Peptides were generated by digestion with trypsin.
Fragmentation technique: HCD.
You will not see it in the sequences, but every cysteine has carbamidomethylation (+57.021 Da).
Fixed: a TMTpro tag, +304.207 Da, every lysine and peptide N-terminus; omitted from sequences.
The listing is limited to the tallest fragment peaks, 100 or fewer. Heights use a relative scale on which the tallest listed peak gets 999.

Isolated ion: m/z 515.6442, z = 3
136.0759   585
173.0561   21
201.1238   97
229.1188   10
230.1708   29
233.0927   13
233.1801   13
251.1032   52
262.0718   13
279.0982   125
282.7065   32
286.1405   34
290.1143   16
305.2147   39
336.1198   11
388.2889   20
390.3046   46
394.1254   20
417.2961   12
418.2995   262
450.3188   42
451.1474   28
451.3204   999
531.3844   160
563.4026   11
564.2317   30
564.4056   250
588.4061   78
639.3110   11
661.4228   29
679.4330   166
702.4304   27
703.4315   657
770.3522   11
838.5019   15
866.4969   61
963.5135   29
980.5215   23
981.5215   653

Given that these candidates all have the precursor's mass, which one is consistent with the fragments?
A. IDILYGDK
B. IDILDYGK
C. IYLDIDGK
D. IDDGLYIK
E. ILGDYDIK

ILGDYDIK, candidate E. Tally of matched b and y ions: 2 for A, 2 for B, 2 for C, 5 for D and 10 for E.

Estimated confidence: 0.99
Ions assigned:
451.3204 → y1
564.4056 → y2
282.7065 → y2++
679.4330 → y3
418.2995 → b1
531.3844 → b2
588.4061 → b3
703.4315 → b4
866.4969 → b5
981.5215 → b6
661.4228 → y3-H2O
963.5135 → b6-H2O
390.3046 → a1
838.5019 → a5
173.0561 → internal GD
201.1238 → internal DI-CO
229.1188 → internal DI
251.1032 → internal DY-CO
279.0982 → internal DY
286.1405 → internal LGD
336.1198 → internal GDY
394.1254 → internal DYD
451.1474 → internal GDYD
136.0759 → imm(Y)
305.2147 → whole tag